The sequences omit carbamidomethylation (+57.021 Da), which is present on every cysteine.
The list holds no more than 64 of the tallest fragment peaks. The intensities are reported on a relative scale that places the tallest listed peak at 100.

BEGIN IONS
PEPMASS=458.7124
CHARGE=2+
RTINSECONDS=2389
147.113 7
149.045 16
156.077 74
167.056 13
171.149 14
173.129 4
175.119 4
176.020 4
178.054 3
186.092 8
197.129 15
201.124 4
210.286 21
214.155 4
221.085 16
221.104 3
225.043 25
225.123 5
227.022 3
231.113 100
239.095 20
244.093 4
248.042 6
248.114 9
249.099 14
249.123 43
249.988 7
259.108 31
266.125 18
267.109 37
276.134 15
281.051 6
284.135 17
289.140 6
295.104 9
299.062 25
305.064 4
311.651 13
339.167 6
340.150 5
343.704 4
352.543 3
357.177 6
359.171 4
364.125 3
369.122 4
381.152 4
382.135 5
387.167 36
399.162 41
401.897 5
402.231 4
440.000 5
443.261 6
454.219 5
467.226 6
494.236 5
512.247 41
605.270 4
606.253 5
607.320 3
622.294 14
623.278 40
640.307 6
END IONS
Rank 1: EFQLDQH (99%)
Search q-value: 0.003
Specificity: one end was not made by the enzyme
Peak identities:
y1 156.077
y2 284.135
y3 399.162
y4 512.247
y5 640.307
y2-H2O 266.125
y2-NH3 267.109
y3-H2O 381.152
y3-NH3 382.135
y4-H2O 494.236
y4-NH3(2+) 248.114
y5-H2O 622.294
y5-NH3 623.278
y5-H2O(2+) 311.651
b2-H2O 259.108
b3-H2O 387.167
a2 249.123
internal DQ 244.093
internal FQ 276.134
internal QLD 357.177

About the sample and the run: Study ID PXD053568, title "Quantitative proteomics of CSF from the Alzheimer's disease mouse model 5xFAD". The sample was sourced from Mus musculus. Sample details: material: cerebrospinal fluid. Proteolysis was carried out with trypsin. Spectra from Q Exactive HF, fragmentation method HCD.